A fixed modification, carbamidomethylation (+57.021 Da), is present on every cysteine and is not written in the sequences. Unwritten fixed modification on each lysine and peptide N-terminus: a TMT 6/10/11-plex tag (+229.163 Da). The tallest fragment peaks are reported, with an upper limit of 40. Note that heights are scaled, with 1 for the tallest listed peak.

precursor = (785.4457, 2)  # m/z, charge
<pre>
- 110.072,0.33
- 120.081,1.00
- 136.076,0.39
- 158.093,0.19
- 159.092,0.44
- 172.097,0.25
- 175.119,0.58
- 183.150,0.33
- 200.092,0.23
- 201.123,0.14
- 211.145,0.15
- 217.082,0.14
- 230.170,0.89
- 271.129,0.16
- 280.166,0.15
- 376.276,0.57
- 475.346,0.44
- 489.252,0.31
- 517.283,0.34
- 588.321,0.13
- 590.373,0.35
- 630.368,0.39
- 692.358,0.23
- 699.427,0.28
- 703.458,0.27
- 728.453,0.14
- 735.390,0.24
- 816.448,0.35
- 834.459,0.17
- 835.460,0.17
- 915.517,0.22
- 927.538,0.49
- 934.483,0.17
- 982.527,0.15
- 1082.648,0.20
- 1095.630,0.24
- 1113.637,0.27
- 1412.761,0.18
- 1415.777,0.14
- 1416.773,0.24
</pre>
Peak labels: 175.119 = y1, 489.252 = b3, 588.321 = b4, 735.390 = b5, 834.459 = b6, 158.093 = y1-NH3, 816.448 = b6-H2O, 120.081 = immonium F, 230.170 = cleaved tag, 835.460 = b6+i
ID: GSDVFVFLLSTR
P(correct): 90%
Alternative assignments: nothing close
PTMs: only the fixed ones; Mass error: +0.2 ppm; Explained intensity: 33%; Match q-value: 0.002; Protein match: ATP-dependent helicase brm (brm, P25439); Location: 1164-1175; Measured neutral mass: 1568.877 Da; Order not fixed by the main ion series: G1-D3, F7-T11

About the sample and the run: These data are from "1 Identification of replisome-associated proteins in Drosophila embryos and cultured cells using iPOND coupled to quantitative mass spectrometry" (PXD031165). The sample originates from Drosophila melanogaster. Sample details: extract: iPOND streptavidin pull-down of EdU-labelled nascent chromatin; multiplexed conditions: EdU pulse and thymidine chase replicates. Digestion of the proteins employed trypsin. MS2 fragmentation method: HCD.